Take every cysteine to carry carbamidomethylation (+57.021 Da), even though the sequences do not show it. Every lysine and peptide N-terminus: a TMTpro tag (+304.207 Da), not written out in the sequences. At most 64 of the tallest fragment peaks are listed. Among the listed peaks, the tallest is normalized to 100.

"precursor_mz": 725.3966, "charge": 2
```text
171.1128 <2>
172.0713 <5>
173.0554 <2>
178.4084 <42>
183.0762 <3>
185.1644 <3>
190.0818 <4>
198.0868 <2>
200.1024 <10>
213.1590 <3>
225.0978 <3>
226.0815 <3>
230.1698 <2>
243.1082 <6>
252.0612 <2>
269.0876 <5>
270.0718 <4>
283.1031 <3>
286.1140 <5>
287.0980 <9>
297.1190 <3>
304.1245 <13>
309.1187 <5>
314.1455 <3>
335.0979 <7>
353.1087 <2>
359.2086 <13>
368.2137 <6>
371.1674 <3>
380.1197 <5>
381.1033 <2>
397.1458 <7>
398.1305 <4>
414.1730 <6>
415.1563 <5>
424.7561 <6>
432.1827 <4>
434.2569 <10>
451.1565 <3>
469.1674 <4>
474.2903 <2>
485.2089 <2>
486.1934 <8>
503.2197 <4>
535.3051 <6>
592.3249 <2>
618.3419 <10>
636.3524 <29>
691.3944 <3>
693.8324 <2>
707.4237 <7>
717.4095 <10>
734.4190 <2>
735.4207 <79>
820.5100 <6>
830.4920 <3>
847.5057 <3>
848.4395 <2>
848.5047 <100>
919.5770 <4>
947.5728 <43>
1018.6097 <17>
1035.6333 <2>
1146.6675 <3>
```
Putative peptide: ETTVLVAQNGN [99%]
Formula: C55[13C]7H105N15[15N]2O22
Calculated monoisotopic mass: 1448.7796 Da
Matched intensity: 73%
Bond coverage: 9 of 10
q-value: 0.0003
Neutral mass: 1448.779 Da
Order not shown by the fragments: G10-N11
Peak assignments:
171.1128 internal VA
172.0713 y(2)-H2O+
173.0554 y(2)-NH3+
185.1644 internal VL-CO
190.0818 y(2)+
200.1024 internal AQ
213.1590 internal VL
243.1082 internal QN
286.1140 y(3)-H2O+
287.0980 y(3)-NH3+
304.1245 y(3)+
314.1455 internal AQN
371.1674 internal AQNG
414.1730 y(4)-H2O+
415.1563 y(4)-NH3+
432.1827 y(4)+
434.2569 b(1)+
486.1934 y(5)-NH3+
503.2197 y(5)+
535.3051 b(2)+
618.3419 b(3)-H2O+
636.3524 b(3)+
707.4237 a(4)+
717.4095 b(4)-H2O+
735.4207 b(4)+
820.5100 a(5)+
830.4920 b(5)-H2O+
848.5047 b(5)+
919.5770 a(6)+
947.5728 b(6)+
1018.6097 b(7)+
1146.6675 b(8)+

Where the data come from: The sample analysed here came from Homo sapiens. Recorded for this sample: strain: HCT116; material: cell lysate; extract: soluble fraction after 48-58 °C heat gradient; multiplexed treatments: water control, O-acetyl-ADP-ribose, ADP-ribose, nicotinamide, NAD, AMP (1 mM each). Digestion: trypsin. Run on Orbitrap Fusion Lumos, fragmented with HCD.